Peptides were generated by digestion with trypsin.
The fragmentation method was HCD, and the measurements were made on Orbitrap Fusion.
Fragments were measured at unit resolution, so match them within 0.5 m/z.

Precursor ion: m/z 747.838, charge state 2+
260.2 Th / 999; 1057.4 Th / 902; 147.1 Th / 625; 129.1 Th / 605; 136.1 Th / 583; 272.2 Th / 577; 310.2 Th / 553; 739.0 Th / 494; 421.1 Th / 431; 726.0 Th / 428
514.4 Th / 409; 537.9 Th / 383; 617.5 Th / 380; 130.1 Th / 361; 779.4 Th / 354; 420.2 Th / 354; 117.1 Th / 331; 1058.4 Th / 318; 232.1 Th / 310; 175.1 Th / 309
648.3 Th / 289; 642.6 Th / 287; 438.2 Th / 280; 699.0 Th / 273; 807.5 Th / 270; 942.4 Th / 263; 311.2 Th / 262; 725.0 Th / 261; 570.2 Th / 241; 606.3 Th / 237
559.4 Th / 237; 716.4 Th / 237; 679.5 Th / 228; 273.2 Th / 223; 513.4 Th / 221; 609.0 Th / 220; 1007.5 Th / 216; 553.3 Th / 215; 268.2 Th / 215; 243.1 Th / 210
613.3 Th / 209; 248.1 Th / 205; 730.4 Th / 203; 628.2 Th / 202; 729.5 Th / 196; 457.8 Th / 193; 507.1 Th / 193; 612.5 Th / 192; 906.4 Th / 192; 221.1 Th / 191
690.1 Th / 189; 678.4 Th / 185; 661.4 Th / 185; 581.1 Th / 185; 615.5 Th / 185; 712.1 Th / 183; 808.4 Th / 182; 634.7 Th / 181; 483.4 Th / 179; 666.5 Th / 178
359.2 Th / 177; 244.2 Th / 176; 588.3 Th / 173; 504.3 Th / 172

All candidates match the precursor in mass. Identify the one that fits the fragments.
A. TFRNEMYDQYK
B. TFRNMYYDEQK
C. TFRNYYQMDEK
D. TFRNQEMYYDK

A
For the b and y ions, the match counts are 9 for A, 1 for B, 1 for C and 3 for D.

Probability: 99%
Matched peaks:
147.1  y1 +K
310.2  y2 +Y
438.2  y3 +Q
553.3  y4 +D
716.4  y5 +Y
648.3  b5
779.4  b6 +M
942.4  b7 +Y
1057.4  b8 +D
129.1  y1-H2O
420.2  y3-H2O
221.1  a2
739.0  parent-H2O^2
136.1  imm(Y)
1058.4  b8 isotope